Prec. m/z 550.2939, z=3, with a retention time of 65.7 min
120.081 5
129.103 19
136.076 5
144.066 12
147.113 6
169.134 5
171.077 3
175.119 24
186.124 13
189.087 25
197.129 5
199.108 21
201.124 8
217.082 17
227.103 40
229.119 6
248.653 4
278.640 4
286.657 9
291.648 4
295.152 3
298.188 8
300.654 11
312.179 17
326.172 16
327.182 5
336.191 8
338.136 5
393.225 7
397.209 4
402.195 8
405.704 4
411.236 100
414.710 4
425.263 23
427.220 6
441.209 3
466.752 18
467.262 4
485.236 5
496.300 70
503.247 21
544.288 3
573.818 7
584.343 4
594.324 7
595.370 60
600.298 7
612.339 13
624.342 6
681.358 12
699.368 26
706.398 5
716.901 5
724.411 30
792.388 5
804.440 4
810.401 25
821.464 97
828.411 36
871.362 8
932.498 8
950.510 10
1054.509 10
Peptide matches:
* DTGKTPVEPEVAIHR (confidence 99%)
Calculated monoisotopic mass: 1647.8580 Da; Backbone bonds with an ion: 12 of 14; Protein match: Small ribosomal subunit protein uS10 (Rps20, P60867); Location: 5-19; Protein's organism: Mus musculus; Observed mass: 1647.860 Da
Assigned peaks:
120.081 5 unassigned
129.103 19 unassigned
136.076 5 unassigned
144.066 12 unassigned
147.113 6 unassigned
169.134 5 int. PV-CO
171.077 3 unassigned
175.119 24 y1+
186.124 13 int. GK
189.087 25 a2+
197.129 5 int. PV
199.108 21 int. TP
201.124 8 int. VE-CO
217.082 17 b2+
227.103 40 int. EP
229.119 6 int. VE
248.653 4 y4++
278.640 4 unassigned
286.657 9 unassigned
291.648 4 b6-H2O++
295.152 3 y2-NH3+
298.188 8 y5++
300.654 11 b6++
312.179 17 y2+
326.172 16 int. PVE
327.182 5 unassigned
336.191 8 unassigned
338.136 5 unassigned
393.225 7 unassigned
397.209 4 int. PEVA
402.195 8 b4+
405.704 4 b8-H2O++
411.236 100 y7++
414.710 4 b8++
425.263 23 y3+
427.220 6 int. TPVE
441.209 3 unassigned
466.752 18 y8-H2O++
467.262 4 unassigned
485.236 5 b5-H2O+
496.300 70 y4+
503.247 21 b5+
544.288 3 precursor-H2O+++
573.818 7 y10++
584.343 4 unassigned
594.324 7 unassigned
595.370 60 y5+
600.298 7 b6+
612.339 13 unassigned
624.342 6 y11++
681.358 12 b7-H2O+
699.368 26 b7+
706.398 5 y6-H2O+
716.901 5 y13++
724.411 30 y6+
792.388 5 unassigned
804.440 4 y7-NH3+
810.401 25 b8-H2O+
821.464 97 y7+
828.411 36 b8+
871.362 8 unassigned
932.498 8 y8-H2O+
950.510 10 y8+
1054.509 10 b10+

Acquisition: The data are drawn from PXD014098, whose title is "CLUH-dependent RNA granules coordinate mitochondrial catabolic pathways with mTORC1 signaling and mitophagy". In terms of species, the sample is from Mus musculus. Conditions of this sample: material: primary hepatocytes; genotype: liver-specific Cluh knockout. Digestion was done with trypsin. Instrument: Q Exactive, HCD.